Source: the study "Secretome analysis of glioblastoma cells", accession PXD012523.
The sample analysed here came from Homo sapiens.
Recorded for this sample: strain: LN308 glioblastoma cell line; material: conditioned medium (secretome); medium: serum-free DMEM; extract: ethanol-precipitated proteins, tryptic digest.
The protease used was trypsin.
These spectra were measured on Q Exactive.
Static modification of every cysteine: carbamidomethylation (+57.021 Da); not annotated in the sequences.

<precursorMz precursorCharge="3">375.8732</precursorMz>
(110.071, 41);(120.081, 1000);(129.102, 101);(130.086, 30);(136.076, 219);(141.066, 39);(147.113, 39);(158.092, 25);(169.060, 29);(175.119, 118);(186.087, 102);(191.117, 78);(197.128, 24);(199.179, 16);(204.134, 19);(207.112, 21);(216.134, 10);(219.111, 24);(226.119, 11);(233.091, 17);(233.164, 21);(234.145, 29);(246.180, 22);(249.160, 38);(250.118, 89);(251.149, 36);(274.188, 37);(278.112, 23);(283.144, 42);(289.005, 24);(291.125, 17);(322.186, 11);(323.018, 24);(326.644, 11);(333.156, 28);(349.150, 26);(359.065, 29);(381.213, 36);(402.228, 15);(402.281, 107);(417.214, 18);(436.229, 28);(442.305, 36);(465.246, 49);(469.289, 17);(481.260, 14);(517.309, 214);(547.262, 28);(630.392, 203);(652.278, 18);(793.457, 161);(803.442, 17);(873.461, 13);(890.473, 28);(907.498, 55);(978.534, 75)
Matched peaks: 120.081 [immonium F], 136.076 [immonium Y], 158.092 [y1-17], 175.119 [y1], 186.087 [int. AN], 191.117 [a2], 219.111 [b2], 250.118 [int. NY-28], 274.188 [y2], 278.112 [int. NY], 333.156 [b3], 349.150 [int. ANY], 402.281 [y3], 481.260 [y8-17(2+)], 517.309 [y4], 630.392 [y5], 793.457 [y6], 890.473 [y7-17], 907.498 [y7], 978.534 [y8]
Candidate: FANYIDKVR
Chance of being right: 99%
Formula: C52H80N14O14
Mass error: -0.1 ppm
Bonds covered: 8 of 8
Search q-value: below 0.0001
Species: Homo sapiens
Order not fixed by the main ion series: none